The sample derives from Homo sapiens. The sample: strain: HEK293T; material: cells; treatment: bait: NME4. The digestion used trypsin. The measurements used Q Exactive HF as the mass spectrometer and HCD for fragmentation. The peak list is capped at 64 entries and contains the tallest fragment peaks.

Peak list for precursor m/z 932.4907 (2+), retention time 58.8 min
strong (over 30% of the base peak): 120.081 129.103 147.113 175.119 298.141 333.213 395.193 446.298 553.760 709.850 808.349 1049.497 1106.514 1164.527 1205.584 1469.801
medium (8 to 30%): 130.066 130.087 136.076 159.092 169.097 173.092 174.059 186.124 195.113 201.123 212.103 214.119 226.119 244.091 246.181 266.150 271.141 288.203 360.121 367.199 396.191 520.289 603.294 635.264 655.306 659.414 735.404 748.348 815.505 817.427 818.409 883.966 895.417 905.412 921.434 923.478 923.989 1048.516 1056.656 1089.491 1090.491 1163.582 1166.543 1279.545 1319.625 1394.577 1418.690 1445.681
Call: PPAEPNSDLQGVNVISVK
Probability: 0.99
Next best: none found
Molecular formula: C81H134N22O28
Theoretical neutral mass: 1862.9738 Da
Share of listed intensity explained: 60%
Bonds covered: 14 of 17
From protein: Delta-1-pyrroline-5-carboxylate synthase (ALDH18A1, P54886)
Position in protein: 227-244
Organism: Homo sapiens
Neutral mass: 1862.967 Da
Assignments:
y1-H2O	129.103
y1-NH3	130.087
y1	147.113
PA internal	169.097
VN-CO internal	186.124
b2	195.113
IS internal	201.123
PN internal	212.103
VN internal	214.119
y2	246.181
b3	266.150
GVN internal	271.141
PAE internal	298.141
y3	333.213
a4	367.199
b4	395.193
y4	446.298
PNSDLQ internal	655.306
y6	659.414
y14^2	735.404
b8	808.349
y8	815.505
y17^2	883.966
b9	921.434
prec-NH3^2	923.989
b10	1049.497
b11-NH3	1089.491
b11-NH3 M+1	1090.491
b11	1106.514
b12	1205.584
b13	1319.625
b14	1418.690
y14	1469.801